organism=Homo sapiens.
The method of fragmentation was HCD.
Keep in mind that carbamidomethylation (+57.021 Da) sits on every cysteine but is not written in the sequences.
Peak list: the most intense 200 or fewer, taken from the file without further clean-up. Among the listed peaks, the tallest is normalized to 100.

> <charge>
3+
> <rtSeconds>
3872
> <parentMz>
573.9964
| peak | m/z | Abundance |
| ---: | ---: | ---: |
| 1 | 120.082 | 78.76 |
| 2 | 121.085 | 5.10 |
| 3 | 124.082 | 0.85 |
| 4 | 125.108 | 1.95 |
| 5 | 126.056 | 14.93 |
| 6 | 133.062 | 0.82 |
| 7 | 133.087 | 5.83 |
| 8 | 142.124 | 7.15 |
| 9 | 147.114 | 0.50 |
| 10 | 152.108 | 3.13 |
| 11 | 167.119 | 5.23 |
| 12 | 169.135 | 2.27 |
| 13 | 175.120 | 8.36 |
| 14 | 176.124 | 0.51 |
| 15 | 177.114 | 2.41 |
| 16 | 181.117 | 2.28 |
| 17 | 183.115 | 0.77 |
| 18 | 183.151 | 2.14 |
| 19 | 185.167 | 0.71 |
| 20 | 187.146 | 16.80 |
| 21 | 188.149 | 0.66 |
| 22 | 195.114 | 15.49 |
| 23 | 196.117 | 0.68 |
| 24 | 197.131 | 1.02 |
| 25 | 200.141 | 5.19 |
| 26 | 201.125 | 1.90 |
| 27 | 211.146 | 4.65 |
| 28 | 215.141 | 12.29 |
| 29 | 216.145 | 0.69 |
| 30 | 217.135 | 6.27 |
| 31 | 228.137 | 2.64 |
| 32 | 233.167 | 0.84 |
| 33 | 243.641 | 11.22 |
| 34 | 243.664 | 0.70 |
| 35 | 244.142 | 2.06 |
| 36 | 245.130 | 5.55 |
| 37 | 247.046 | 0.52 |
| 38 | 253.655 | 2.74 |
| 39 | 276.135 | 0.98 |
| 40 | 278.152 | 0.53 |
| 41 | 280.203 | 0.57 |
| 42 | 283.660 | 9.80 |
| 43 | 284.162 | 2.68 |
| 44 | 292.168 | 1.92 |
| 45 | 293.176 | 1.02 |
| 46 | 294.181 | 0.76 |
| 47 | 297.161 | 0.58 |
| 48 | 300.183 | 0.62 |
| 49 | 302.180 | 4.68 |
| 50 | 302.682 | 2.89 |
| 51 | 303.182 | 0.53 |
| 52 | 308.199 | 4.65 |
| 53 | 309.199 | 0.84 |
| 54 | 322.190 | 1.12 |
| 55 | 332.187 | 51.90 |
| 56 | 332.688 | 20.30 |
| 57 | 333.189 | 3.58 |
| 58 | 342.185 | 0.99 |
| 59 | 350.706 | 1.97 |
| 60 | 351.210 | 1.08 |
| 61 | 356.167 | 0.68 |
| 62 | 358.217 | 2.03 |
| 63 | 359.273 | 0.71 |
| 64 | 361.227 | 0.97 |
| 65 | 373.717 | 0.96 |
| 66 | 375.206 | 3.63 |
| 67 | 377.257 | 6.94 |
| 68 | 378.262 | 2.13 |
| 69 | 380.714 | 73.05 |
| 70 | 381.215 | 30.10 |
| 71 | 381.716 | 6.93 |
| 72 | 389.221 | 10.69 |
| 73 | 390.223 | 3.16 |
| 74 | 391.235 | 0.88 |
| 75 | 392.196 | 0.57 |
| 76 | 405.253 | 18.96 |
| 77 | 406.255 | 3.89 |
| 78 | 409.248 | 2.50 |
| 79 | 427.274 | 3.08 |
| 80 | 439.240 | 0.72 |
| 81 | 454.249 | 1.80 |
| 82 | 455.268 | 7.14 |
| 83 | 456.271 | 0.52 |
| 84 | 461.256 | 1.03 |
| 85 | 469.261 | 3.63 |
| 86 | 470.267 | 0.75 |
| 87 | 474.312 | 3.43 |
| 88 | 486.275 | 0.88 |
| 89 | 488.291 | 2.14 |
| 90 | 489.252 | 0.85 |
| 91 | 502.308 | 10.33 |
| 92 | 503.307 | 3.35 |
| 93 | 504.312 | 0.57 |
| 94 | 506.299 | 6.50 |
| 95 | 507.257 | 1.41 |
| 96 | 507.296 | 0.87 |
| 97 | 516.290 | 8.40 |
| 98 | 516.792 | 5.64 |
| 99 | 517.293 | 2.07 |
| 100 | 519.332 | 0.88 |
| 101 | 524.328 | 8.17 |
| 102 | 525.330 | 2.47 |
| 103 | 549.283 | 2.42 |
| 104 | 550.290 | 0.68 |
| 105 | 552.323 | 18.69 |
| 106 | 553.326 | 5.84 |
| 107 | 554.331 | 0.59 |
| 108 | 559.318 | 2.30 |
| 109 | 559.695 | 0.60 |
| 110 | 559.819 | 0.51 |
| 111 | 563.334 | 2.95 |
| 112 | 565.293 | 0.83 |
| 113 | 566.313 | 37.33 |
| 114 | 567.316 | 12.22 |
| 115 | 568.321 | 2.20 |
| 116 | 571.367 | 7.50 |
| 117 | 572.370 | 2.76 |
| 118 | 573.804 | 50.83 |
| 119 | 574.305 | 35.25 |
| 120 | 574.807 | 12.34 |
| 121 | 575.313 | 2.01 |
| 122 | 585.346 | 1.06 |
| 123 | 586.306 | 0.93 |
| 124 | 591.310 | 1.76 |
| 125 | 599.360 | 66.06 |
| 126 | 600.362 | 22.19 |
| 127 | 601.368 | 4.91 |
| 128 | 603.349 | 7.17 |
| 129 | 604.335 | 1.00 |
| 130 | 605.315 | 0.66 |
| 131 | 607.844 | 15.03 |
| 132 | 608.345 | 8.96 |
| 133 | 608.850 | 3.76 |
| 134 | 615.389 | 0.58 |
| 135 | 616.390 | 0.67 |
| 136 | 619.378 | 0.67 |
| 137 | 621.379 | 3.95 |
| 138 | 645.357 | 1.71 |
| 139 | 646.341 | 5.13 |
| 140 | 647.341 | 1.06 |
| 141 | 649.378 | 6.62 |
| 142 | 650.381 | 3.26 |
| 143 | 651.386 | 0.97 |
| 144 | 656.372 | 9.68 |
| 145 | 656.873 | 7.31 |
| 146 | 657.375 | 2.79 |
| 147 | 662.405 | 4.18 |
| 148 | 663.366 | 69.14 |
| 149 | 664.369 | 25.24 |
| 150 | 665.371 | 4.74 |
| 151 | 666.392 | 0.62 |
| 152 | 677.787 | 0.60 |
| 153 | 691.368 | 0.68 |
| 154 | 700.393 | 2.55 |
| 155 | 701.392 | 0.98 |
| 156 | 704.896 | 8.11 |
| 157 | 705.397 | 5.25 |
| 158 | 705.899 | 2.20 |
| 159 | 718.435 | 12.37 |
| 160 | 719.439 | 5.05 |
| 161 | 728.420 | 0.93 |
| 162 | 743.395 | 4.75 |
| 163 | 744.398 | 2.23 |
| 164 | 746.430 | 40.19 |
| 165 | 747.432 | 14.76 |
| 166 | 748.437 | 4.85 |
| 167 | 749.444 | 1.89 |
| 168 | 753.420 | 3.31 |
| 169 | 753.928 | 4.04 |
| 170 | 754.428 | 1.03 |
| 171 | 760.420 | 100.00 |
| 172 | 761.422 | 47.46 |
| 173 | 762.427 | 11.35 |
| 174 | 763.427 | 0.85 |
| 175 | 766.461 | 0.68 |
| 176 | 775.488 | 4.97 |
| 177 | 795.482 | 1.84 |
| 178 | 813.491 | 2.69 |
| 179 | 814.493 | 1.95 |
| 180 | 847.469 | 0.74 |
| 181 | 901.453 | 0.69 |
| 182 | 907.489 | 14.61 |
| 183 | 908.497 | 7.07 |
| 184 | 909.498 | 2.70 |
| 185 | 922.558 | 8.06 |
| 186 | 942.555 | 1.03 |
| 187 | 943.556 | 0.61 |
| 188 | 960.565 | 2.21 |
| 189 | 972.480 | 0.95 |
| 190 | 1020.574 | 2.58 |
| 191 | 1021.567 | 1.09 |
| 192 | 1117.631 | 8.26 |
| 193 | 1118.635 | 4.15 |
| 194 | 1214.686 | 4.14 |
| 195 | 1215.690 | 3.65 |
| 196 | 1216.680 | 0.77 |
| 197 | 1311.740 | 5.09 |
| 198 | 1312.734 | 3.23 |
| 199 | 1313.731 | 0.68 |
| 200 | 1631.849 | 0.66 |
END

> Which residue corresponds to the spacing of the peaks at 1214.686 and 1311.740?
Observed difference: 97.054. Matching residue: proline (P). Residue mass: 97.053.

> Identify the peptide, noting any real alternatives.
LTPPPPPLFPPPFFR
Posterior probability: 99%

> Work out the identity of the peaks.
120.082 = Imm-F, 121.085 = Imm-F isotope, 167.119 = int(PP-CO), 175.120 = y1, 176.124 = y1 isotope, 183.151 = int(PL-CO), 187.146 = a2, 188.149 = a2 isotope, 195.114 = int(PP), 196.117 = int(PP) isotope, 197.131 = b2-H2O, 211.146 = int(PL), 215.141 = b2, 216.145 = b2 isotope, 217.135 = int(FP-CO), 245.130 = int(FP), 283.660 = y4++, 284.162 = y4++ isotope, 292.168 = int(PPP), 308.199 = int(PPL), 309.199 = int(PPL) isotope, 322.190 = y2, 332.187 = y5++, 332.688 = y5++ isotope, 333.189 = y5++ 2nd isotope, 342.185 = int(FPP), 358.217 = int(PLF), 380.714 = y6++, 381.215 = y6++ isotope, 381.716 = y6++ 2nd isotope, 389.221 = int(PPPP), 390.223 = int(PPPP) isotope, 391.235 = b4-H2O, 405.253 = int(PPPL), 406.255 = int(PPPL) isotope, 409.248 = b4, 439.240 = int(FPPP), 454.249 = y7++, 455.268 = int(PPLF), 456.271 = int(PPLF) isotope, 469.261 = y3, 470.267 = y12+++, 486.275 = int(PPPPP), 488.291 = b5-H2O, 489.252 = int(PPFF), 502.308 = int(PPPPL), 503.307 = int(PPPPL) isotope, 504.312 = int(PPPPL) 2nd isotope, 506.299 = b5, 549.283 = y4-NH3, 550.290 = y4-NH3 isotope, 552.323 = int(PPPLF), 553.326 = int(PPPLF) isotope, 554.331 = int(PPPLF) 2nd isotope, 559.318 = y9++, 559.819 = y9++ isotope, 566.313 = y4, 567.316 = y4 isotope, 568.321 = y4 2nd isotope, 585.346 = b6-H2O, 586.306 = int(PPPFF), 599.360 = int(PPPPPL), 600.362 = int(PPPPPL) isotope, 601.368 = int(PPPPPL) 2nd isotope, 603.349 = b6, 607.844 = y10++, 608.345 = y10++ isotope, 608.850 = y10++ 2nd isotope, 646.341 = y5-NH3, 647.341 = y5-NH3 isotope, 649.378 = int(PPPPLF), 650.381 = int(PPPPLF) isotope, 651.386 = int(PPPPLF) 2nd isotope, 656.372 = y11++, 656.873 = y11++ isotope, 657.375 = y11++ 2nd isotope, 663.366 = y5, 664.369 = y5 isotope, 665.371 = y5 2nd isotope, 704.896 = y12++, 705.397 = y12++ isotope, 705.899 = y12++ 2nd isotope, 743.395 = y6-NH3, 744.398 = y6-NH3 isotope, 753.420 = y13++, 753.928 = y13++ isotope, 754.428 = y13++ 2nd isotope, 760.420 = y6, 761.422 = y6 isotope, 762.427 = y6 2nd isotope, 763.427 = y6 3rd isotope, 795.482 = b8-H2O, 813.491 = b8, 814.493 = b8 isotope, 907.489 = y7, 908.497 = y7 isotope, 909.498 = y7 2nd isotope, 942.555 = b9-H2O, 943.556 = b9-H2O isotope, 960.565 = b9, 1020.574 = y8, 1117.631 = y9, 1118.635 = y9 isotope, 1214.686 = y10, 1215.690 = y10 isotope, 1311.740 = y11, 1312.734 = y11 isotope, 1313.731 = y11 2nd isotope